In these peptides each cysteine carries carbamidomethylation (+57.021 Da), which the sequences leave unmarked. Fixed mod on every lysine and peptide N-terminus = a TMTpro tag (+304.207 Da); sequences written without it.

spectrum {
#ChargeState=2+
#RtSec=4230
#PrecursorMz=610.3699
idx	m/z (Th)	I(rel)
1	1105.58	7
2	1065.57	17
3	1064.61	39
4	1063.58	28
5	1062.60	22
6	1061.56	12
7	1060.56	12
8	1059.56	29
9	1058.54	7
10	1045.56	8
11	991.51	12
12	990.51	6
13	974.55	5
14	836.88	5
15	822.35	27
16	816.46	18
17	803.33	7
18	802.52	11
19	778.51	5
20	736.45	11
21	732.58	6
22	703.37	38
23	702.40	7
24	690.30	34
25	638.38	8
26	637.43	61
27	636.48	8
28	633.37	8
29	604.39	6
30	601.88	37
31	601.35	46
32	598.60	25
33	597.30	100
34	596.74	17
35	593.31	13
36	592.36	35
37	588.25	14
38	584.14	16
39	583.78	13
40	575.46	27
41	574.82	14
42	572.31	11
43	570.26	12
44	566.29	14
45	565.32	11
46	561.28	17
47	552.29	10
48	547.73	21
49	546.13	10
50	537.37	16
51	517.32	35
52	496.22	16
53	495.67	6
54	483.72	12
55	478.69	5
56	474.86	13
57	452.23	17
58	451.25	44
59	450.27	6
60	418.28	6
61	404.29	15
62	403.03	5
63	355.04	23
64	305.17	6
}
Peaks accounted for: {"y7": 703.37, "b3 +VIA": 588.25, "b7": 974.55, "b8 +A": 1045.56, "b1 or y4": 404.29, "y5 or b2": 517.32, "y8 or b5": 816.46, "precursor-H2O++": 601.35}
Plausible peptides: {"VIADITGAR": 0.90}
Modified residues: only the fixed ones
Calculated monoisotopic mass: 1218.7257 Da
Error: -0.4 ppm
Explained intensity: 16%
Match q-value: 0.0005
Protein match: HTH cro/C1-type domain-containing protein (KY5_7250, A0A291QL25)
Residues the ladder does not order: V1-I2, D4-G7

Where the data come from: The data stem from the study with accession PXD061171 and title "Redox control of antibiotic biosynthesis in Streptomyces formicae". The sample material stems from Streptomyces formicae. Experimental condition: material: whole-cell biomass; medium: SFM agar; time: 5 days growth. The sample was digested using trypsin. Fragment spectra were generated by CID and measured on Orbitrap Eclipse. MS2 resolution: low (0.5 m/z tolerance).